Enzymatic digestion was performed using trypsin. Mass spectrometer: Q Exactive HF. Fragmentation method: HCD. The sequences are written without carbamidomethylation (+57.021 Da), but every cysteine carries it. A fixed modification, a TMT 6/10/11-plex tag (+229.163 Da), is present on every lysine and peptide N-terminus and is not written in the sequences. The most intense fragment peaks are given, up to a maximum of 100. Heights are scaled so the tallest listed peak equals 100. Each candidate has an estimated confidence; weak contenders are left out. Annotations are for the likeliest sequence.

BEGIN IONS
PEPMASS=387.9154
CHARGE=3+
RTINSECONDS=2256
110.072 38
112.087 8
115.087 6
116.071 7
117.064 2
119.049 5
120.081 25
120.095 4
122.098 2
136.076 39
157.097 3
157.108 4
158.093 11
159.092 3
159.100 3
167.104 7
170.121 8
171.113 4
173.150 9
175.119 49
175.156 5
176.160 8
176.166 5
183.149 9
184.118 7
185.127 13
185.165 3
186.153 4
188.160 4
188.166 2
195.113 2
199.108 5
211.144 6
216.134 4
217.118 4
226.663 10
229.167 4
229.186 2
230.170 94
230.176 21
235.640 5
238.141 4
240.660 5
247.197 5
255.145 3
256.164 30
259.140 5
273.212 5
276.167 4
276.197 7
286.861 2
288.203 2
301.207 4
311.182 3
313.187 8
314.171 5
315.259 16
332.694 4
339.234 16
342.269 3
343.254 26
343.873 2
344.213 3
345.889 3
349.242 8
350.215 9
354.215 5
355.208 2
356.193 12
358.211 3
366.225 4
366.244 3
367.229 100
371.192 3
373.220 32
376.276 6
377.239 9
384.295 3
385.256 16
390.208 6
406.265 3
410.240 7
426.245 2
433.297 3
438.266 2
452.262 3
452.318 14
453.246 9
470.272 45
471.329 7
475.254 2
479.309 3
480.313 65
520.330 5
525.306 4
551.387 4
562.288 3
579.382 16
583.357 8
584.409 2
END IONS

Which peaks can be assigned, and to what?
367.229 = b1 | 230.170 = cleaved tag | 480.313 = b2 | 175.119 = y1 | 470.272 = y4 | 110.072 = H immonium | 373.220 = y3 | 339.234 = a1 | 579.382 = b3 | 452.318 = a2 | 356.193 = y3-NH3 | 158.093 = y1-NH3 | 183.149 = internal LP-CO | 453.246 = y4-NH3 | 583.357 = y5 | 112.087 = R-NH3 immonium | 184.118 = b1^2 | 211.144 = internal LP | 240.660 = b2^2 | 259.140 = y2-NH3 | 199.108 = internal PT | 235.640 = y4^2 | 171.113 = internal PT-CO | 551.387 = a3 | 276.167 = y2 | 157.108 = y1-H2O | 452.262 = y4-H2O | 195.113 = internal PP | 355.208 = y3-H2O

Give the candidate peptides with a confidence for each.
HLVLPPTR (confidence 99%)

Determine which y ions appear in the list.
y1, y2, y3, y4 and y5.

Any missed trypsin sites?
None.

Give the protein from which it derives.
5'(3')-deoxyribonucleotidase, cytosolic type (NT5C, Q8TCD5), residues 170 to 177.

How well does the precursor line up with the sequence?
Expected m/z 387.9150; deviation +0.9 ppm.